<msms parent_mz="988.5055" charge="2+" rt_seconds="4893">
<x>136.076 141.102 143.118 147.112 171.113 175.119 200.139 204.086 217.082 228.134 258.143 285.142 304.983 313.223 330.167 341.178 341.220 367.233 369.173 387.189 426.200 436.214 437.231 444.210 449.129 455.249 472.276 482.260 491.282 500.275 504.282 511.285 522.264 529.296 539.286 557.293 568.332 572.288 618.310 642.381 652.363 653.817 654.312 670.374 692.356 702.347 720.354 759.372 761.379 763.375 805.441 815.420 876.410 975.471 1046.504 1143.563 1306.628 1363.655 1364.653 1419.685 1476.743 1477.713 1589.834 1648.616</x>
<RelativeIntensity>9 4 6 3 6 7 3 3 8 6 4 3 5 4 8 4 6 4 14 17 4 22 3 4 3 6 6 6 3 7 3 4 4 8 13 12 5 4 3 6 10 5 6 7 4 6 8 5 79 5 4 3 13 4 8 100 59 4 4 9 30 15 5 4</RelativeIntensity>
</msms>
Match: GISELGIYPAVDPLDSSSR, probability 0.99
Explained intensity: 77%; Cleavages seen: 13 of 18; Neutral mass: 1974.996 Da; Residues whose order the peaks leave open: G1-I2, P13-D15
What each peak is: 175.119 [y1] | 436.214 [y4] | 761.379 [y7] | 876.410 [y8] | 975.471 [y9] | 1046.504 [y10] | 1143.563 [y11] | 572.288 [y11^2+] | 1306.628 [y12] | 653.817 [y12^2+] | 1419.685 [y13] | 1476.743 [y14] | 1589.834 [y15] | 171.113 [b2] | 258.143 [b3] | 387.189 [b4] | 500.275 [b5] | 557.293 [b6] | 670.374 [b7] | 369.173 [b4-18] | 482.260 [b5-18] | 539.286 [b6-18] | 652.363 [b7-18] | 815.420 [b8-18] | 143.118 [a2] | 472.276 [a5] | 529.296 [a6] | 642.381 [a7] | 217.082 [int(SE)] | 330.167 [int(ISE)] | 136.076 [imm. Y]

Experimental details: enzyme=trypsin. Instrument used: Q Exactive HF-X. Fragmentation used: HCD.